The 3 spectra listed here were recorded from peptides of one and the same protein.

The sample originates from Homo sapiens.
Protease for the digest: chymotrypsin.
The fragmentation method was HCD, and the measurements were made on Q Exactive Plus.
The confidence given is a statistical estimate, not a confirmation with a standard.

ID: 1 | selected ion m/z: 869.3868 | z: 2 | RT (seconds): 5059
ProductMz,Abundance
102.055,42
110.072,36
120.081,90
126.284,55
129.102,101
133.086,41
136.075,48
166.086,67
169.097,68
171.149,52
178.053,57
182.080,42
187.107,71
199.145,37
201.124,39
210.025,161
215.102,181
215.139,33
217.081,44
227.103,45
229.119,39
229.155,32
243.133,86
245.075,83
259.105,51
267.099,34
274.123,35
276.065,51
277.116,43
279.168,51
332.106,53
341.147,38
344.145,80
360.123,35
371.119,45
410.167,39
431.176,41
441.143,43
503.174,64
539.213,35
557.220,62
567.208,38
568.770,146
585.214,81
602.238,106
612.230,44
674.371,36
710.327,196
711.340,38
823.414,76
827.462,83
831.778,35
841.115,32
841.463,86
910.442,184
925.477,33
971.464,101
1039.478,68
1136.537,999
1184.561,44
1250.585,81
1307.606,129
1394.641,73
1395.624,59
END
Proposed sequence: VDESGNPESIRIC(cam)DF 0.99
Ions assigned: 102.055: imm E, 120.081: imm F, 166.086: y1, 187.107: a2, 201.124: internal SI, 215.102: b2, 217.081: internal ES, 227.103: internal PE, 245.075: internal DE, 259.105: internal SGN, 274.123: internal IC(cam), 276.065: internal C(cam)D, 332.106: internal DES, 341.147: internal NPE, 344.145: b3, 431.176: b4, 441.143: y3, 568.770: y9++, 585.214: b6-NH3, 602.238: b6, 710.327: y5, 823.414: y6, 910.442: y7, 1039.478: y8, 1136.537: y9, 1184.561: b11, 1250.585: y10, 1307.606: y11, 1394.641: y12

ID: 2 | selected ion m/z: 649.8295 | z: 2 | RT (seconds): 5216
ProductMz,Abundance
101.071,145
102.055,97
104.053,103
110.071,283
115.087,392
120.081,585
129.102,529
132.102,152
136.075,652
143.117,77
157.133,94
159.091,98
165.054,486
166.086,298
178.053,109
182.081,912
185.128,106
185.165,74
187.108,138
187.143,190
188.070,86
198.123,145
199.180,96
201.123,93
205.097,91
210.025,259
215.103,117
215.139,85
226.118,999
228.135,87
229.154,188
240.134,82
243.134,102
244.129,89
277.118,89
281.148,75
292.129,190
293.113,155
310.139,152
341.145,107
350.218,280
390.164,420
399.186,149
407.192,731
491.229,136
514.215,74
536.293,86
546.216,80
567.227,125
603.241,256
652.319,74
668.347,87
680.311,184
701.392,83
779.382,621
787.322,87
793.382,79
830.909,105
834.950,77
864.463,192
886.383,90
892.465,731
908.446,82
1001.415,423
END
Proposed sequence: IVHWDQLPQY 0.99
Ions assigned: 101.071: imm Q, 110.071: imm H, 136.075: imm Y, 159.091: imm W, 182.081: y1, 185.165: a2, 292.129: y2-H2O, 293.113: y2-NH3, 310.139: y2, 350.218: b3, 390.164: y3-NH3, 407.192: y3, 536.293: b4, 567.227: internal HWDQ, 779.382: b6, 892.465: b7

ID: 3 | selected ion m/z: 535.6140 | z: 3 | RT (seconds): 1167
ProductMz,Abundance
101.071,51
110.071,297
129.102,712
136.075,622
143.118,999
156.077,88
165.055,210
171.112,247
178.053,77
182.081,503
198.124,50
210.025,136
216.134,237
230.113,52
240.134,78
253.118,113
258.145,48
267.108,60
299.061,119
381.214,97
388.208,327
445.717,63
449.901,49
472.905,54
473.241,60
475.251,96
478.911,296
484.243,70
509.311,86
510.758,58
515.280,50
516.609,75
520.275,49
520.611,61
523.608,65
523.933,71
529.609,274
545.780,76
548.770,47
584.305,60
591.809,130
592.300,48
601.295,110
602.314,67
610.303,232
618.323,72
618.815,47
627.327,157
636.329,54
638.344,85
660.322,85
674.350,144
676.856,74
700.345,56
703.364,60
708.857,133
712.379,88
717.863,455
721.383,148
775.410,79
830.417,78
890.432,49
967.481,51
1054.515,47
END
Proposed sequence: GLSKESIDHEKKAY 0.99
Ions assigned: 110.071: imm H, 136.075: imm Y, 143.118: a2, 171.112: b2, 182.081: y1, 198.124: internal SK-H2O, 216.134: internal SK, 240.134: b3-H2O, 253.118: y2, 258.145: b3, 267.108: internal HE, 381.214: y3, 388.208: y6++, 445.717: y7++, 449.901: y11+++, 478.911: y12+++, 484.243: b9++, 509.311: y4, 515.280: b5, 516.609: y13+++, 529.609: p-H2O+++, 545.780: y9++, 548.770: b10++, 584.305: b6-H2O, 601.295: y10-H2O++, 602.314: b6, 610.303: y10++, 638.344: y5, 674.350: y11++, 676.856: b12++, 703.364: b13-H2O++, 708.857: y12-H2O++, 712.379: b13++, 717.863: y12++, 775.410: y6, 830.417: b8, 890.432: y7, 967.481: b9

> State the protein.
Ribosomal protein S6 kinase alpha-3 (RPS6KA3, P51812).

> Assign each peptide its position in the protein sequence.
GLSKESIDHEKKAY (213-226), VDESGNPESIRICDF (548-562), IVHWDQLPQY (679-688).

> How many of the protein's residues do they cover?
They account for 39 of the protein's 740 residues (5%).